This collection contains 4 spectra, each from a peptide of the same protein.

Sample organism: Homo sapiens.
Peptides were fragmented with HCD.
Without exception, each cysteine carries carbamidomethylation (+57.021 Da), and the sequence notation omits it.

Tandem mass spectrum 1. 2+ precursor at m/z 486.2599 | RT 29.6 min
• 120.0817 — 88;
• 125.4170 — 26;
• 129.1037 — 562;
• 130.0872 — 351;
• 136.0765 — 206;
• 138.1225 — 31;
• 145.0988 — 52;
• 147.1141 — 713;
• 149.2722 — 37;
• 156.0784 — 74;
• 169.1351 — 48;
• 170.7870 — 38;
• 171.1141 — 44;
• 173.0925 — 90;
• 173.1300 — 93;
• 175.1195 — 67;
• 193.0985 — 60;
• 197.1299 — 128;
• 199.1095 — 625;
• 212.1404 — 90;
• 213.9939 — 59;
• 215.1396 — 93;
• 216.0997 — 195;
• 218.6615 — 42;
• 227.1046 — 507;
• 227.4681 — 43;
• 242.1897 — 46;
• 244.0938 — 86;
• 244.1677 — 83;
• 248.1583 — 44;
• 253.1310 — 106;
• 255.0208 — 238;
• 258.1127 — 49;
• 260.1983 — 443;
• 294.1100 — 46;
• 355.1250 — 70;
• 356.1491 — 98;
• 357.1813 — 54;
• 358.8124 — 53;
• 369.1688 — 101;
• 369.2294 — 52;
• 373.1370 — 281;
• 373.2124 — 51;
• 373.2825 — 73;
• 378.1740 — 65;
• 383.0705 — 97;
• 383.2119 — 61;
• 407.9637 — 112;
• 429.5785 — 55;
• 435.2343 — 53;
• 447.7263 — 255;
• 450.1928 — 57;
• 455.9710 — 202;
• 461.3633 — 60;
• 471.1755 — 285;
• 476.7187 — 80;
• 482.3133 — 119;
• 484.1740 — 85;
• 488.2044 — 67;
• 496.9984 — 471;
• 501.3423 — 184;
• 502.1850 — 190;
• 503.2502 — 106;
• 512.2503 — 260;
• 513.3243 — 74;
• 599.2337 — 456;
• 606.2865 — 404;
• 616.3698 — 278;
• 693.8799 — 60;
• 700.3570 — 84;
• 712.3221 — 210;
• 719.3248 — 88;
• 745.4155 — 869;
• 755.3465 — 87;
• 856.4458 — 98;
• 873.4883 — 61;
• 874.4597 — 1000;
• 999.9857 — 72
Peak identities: 147.1141 y1 | 260.1983 y2 | 373.2825 y3 | 501.3423 y4 | 616.3698 y5 | 745.4155 y6 | 373.2124 y6++ | 874.4597 y7 | 227.1046 b2 | 356.1491 b3 | 471.1755 b4 | 599.2337 b5 | 712.3221 b6 | 129.1037 y1-H2O | 130.0872 y1-NH3 | 242.1897 y2-H2O | 856.4458 y7-H2O | 199.1095 a2 | 216.0997 internal DQ-CO | 244.0938 internal DQ | 355.1250 internal EDQ-H2O | 357.1813 internal DQI | 373.1370 internal EDQ | 502.1850 internal EEDQ
Rank 1: PEEDQILK - 0.99

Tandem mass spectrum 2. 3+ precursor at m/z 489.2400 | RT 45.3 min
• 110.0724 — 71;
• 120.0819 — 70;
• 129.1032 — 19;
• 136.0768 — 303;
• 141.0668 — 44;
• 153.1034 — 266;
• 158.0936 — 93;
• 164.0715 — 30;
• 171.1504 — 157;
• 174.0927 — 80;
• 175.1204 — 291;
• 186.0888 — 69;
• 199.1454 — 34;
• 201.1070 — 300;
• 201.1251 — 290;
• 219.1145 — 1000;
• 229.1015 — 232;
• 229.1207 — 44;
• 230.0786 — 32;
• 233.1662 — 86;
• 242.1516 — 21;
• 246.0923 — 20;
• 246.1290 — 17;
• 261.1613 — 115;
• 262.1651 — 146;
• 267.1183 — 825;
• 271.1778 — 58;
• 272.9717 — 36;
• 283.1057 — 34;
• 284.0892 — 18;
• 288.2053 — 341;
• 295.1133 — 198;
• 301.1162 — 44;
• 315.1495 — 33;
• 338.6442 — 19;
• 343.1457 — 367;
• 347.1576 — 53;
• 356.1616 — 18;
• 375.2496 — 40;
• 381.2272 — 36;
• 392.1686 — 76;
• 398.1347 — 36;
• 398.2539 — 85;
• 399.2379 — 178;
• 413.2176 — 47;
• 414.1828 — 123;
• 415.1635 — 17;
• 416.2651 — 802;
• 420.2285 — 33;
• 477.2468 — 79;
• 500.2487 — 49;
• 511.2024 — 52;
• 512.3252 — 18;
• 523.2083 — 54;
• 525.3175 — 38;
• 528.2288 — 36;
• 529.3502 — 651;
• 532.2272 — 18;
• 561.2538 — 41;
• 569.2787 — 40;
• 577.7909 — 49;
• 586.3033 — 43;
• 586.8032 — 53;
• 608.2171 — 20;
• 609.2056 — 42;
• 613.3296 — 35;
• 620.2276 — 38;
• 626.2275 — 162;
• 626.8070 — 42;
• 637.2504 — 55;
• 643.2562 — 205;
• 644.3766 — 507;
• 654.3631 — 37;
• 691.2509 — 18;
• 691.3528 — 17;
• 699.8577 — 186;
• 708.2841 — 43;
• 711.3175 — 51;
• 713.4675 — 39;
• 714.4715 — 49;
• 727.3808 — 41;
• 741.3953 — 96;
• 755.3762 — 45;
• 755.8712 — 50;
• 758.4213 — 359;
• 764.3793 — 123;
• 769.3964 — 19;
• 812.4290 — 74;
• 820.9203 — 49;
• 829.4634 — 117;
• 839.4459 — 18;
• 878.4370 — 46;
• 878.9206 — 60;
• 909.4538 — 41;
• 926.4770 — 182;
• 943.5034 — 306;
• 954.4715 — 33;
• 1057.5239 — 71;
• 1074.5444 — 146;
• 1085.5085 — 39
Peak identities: 175.1204 y1 | 288.2053 y2 | 416.2651 y3 | 529.3502 y4 | 644.3766 y5 | 758.4213 y6 | 829.4634 y7 | 943.5034 y8 | 1074.5444 y9 | 586.3033 y10++ | 295.1133 b2 | 392.1686 b3 | 523.2083 b4 | 637.2504 b5 | 708.2841 b6 | 158.0936 y1-NH3 | 271.1778 y2-NH3 | 398.2539 y3-H2O | 399.2379 y3-NH3 | 512.3252 y4-NH3 | 741.3953 y6-NH3 | 812.4290 y7-NH3 | 926.4770 y8-NH3 | 1057.5239 y9-NH3 | 577.7909 y10-NH3++ | 620.2276 b5-NH3 | 267.1183 a2 | 186.0888 internal NA | 201.1070 internal MP-CO | 201.1251 internal DL-CO | 229.1015 internal MP | 229.1207 internal DL | 230.0786 internal ND | 242.1516 internal LQ | 246.0923 internal MN | 301.1162 internal AND | 343.1457 internal PMN | 414.1828 internal PMNA | 415.1635 internal NAND | 528.2288 internal PMNAN | 643.2562 internal PMNAND | 136.0768 immonium Y | 586.8032 y10++ iso1
Rank 1: YMPMNANDLQLR - 0.99

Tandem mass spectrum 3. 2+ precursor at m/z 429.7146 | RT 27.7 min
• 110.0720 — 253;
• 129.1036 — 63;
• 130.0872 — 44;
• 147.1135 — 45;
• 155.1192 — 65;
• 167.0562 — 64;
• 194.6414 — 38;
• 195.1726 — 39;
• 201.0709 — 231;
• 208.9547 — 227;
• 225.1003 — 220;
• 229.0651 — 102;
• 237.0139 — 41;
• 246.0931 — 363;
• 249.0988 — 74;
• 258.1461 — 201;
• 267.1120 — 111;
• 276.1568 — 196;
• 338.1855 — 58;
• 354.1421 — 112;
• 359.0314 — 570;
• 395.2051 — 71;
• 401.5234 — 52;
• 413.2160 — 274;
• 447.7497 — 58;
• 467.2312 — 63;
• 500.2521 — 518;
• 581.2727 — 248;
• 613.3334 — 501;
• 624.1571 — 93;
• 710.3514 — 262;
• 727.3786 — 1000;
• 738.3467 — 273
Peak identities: 147.1135 y1 | 276.1568 y2 | 413.2160 y3 | 500.2521 y4 | 613.3334 y5 | 727.3786 y6 | 246.0931 b2 | 129.1036 y1-H2O | 130.0872 y1-NH3 | 258.1461 y2-H2O | 395.2051 y3-H2O | 710.3514 y6-NH3 | 229.0651 b2-NH3 | 225.1003 internal SH | 249.0988 internal HE-H2O | 267.1120 internal HE | 338.1855 internal LSH | 354.1421 internal SHE | 110.0720 immonium H
Rank 1: MNLSHEK - 0.99

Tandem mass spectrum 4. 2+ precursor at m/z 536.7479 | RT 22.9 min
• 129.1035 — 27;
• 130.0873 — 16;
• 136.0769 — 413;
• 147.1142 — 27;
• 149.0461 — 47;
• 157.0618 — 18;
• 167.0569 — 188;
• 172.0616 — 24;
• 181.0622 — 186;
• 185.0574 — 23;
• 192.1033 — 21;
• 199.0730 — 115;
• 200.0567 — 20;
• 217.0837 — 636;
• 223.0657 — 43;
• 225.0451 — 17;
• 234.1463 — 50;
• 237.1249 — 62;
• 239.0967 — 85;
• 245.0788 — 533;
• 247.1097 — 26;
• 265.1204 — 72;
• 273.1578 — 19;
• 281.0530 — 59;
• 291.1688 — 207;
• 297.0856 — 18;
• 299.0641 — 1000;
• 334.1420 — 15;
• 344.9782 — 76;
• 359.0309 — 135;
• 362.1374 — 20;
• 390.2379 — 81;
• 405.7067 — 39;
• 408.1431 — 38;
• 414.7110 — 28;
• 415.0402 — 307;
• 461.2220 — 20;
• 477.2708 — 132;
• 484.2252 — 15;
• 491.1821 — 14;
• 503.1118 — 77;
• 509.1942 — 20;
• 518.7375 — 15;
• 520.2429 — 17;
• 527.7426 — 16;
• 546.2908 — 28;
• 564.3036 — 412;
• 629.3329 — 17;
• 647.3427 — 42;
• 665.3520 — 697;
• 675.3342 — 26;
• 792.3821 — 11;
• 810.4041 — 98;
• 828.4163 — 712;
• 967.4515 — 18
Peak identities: 147.1142 y1 | 234.1463 y2 | 291.1688 y3 | 390.2379 y4 | 477.2708 y5 | 564.3036 y6 | 665.3520 y7 | 828.4163 y8 | 414.7110 y8++ | 245.0788 b2 | 408.1431 b3 | 509.1942 b4 | 129.1035 y1-H2O | 130.0873 y1-NH3 | 273.1578 y3-H2O | 546.2908 y6-H2O | 647.3427 y7-H2O | 810.4041 y8-H2O | 405.7067 y8-H2O++ | 491.1821 b4-H2O | 217.0837 a2 | 527.7426 parent-H2O++ | 237.1249 internal YT-CO | 247.1097 internal YT-H2O | 265.1204 internal YT | 136.0769 immonium Y
Rank 1: DEYTSSVGSK - 0.99

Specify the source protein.
Tyrosine-protein kinase BTK (BTK, Q06187).

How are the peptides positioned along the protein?
PEEDQILK (192-199), YMPMNANDLQLR (225-236), MNLSHEK (450-456), DEYTSSVGSK (549-558).

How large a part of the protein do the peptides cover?
37 out of 659 residues (6%).